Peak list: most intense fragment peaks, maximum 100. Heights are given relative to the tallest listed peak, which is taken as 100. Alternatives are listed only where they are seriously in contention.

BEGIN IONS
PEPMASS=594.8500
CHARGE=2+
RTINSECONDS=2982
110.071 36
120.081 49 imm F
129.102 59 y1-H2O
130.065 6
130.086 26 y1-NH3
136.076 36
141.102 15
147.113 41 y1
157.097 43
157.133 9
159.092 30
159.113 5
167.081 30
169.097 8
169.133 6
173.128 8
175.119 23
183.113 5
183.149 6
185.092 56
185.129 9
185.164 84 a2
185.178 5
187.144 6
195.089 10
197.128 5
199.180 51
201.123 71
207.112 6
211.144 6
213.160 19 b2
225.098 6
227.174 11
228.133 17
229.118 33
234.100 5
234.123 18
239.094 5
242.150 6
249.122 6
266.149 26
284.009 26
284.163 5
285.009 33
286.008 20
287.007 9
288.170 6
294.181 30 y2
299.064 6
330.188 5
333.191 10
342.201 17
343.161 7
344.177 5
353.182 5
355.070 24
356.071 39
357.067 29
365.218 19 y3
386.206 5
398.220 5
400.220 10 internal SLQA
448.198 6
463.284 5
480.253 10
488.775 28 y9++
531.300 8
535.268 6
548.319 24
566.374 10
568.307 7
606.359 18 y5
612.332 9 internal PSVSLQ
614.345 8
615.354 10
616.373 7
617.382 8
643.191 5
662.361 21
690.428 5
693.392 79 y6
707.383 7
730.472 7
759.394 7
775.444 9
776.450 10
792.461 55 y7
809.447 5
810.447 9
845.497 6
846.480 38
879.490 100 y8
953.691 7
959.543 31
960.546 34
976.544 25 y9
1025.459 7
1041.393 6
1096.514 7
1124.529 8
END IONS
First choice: LVPSVSLQAFK, near certain
Formula: C56H93N13O15 | Calculated mass: 1187.6914 Da | Mass error: -5.0 ppm | Source protein: Carboxypeptidase A4 (CPA4, Q9UI42) | Organism: Homo sapiens | Observed mass: 1187.685 Da | Order taken from the database: L1-V2, L7-Q8

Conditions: The sample under study is from Homo sapiens. Peptides were fragmented with HCD.